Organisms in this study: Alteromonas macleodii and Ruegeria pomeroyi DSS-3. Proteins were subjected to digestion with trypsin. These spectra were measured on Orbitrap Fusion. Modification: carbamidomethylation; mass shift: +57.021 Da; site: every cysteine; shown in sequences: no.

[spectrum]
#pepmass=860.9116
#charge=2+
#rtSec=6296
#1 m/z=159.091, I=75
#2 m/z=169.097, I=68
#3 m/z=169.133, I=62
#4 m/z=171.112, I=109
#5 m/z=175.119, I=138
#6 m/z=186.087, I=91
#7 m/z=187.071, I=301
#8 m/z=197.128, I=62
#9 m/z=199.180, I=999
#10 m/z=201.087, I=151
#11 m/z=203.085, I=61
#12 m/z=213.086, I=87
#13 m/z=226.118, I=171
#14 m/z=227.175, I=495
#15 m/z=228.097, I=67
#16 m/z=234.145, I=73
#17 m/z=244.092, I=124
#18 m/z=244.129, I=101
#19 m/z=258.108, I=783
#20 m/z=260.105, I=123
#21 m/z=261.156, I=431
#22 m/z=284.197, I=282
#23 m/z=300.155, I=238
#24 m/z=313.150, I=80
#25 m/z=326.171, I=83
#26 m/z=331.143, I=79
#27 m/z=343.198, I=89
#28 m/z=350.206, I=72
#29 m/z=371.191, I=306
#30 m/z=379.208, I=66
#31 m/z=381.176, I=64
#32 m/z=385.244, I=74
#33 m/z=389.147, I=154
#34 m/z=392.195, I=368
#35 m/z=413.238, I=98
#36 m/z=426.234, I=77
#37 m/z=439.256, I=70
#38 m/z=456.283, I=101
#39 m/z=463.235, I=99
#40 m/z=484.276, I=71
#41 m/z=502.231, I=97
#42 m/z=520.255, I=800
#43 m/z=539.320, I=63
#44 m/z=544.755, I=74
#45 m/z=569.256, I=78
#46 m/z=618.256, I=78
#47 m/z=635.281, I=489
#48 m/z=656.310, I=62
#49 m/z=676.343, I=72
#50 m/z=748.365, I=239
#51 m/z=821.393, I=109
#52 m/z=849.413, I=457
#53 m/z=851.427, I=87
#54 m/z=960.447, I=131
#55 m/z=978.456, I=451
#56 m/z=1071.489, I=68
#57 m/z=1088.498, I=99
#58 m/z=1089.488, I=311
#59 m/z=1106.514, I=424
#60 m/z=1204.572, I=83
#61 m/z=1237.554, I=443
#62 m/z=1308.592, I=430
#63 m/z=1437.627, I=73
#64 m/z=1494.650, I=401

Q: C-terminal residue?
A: K (lysine).

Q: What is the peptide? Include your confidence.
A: LLGEAMQETIDGAMNK
Confidence: very strong
Could also be: n/a

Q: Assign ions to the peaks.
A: 199.18 [a_2], 520.26 [y_5], 258.11 [internal QE], 227.18 [b_2], 635.28 [y_6], 849.41 [y_8], 978.46 [y_9], 1237.55 [y_11], 261.16 [y_2], 1308.59 [y_12], 1106.51 [y_10], 1494.65 [y_14], 392.20 [y_3], 1089.49 [y_10-NH3], 371.19 [internal LGEA], 187.07 [internal GE], 284.20 [b_3], 748.37 [y_7], 300.16 [internal LGE], 389.15 [internal MQE], 201.09 [internal EA], 960.45 [y_9-H2O], 244.09 [internal DGA], 260.11 [internal MQ], 171.11 [internal LG], 244.13 [y_2-NH3], 456.28 [a_5], 463.24 [y_4], 1088.50 [y_10-H2O], 413.24 [b_4], 331.14 [internal AMQ], 618.26 [y_6-NH3], 544.76 [y_10-H2O++], 385.24 [a_4], 1437.63 [y_13], 484.28 [b_5], 203.09 [internal AM]

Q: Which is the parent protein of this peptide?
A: Trigger factor (tig, Q5LR43, Ruegeria pomeroyi), residues 62 to 77.